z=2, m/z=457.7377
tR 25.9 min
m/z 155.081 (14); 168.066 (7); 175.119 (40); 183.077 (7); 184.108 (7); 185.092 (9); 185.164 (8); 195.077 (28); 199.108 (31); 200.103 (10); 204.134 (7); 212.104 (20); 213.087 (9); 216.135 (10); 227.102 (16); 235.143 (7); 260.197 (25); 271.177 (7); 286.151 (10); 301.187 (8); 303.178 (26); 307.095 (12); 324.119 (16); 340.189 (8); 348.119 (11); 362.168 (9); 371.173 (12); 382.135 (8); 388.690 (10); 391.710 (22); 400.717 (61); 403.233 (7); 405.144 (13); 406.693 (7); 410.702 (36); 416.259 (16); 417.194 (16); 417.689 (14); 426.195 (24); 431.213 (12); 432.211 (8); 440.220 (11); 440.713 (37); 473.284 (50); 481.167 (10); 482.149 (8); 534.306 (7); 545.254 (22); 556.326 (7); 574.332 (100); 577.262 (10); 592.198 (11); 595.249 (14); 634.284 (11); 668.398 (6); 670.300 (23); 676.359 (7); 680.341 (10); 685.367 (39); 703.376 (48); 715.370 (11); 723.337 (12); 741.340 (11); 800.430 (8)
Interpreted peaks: 175.119: y1 +R | 303.178: y2 +Q | 416.259: y3 +L | 473.284: y4 +G | 574.332: y5 +T | 703.376: y6 +E | 800.430: y7 +P | 400.717: y7^2 | 212.104: b2 +NP | 286.151: y2-NH3 | 556.326: y5-H2O | 685.367: y6-H2O | 391.710: y7-H2O^2 | 195.077: b2-NH3 | 324.119: b3-NH3 | 723.337: b7-NH3 | 184.108: a2 | 199.108: internal PE-CO | 227.102: internal PE
Candidate peptides:
#1 NPETGLQR (prob. 99%)
PTMs: none
Theoretical neutral mass: 913.4617 Da
Mass error: -1.0 ppm
Explained intensity: 51%
Bonds covered: 7 of 7
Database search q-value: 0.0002
Neutral mass: 913.461 Da
Order not shown by the fragments: none

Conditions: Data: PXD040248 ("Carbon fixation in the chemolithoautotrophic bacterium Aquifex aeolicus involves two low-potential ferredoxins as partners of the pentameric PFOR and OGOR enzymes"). The material is from Aquifex aeolicus. Sample details: strain: VF5; material: cells; medium: SME mineral medium with thiosulfate under H2/CO2; time: late exponential phase; extract: total protein extract (5% SDS), S-Trap digestion. enzyme=trypsin. Note that the data were acquired on Q Exactive with HCD fragmentation.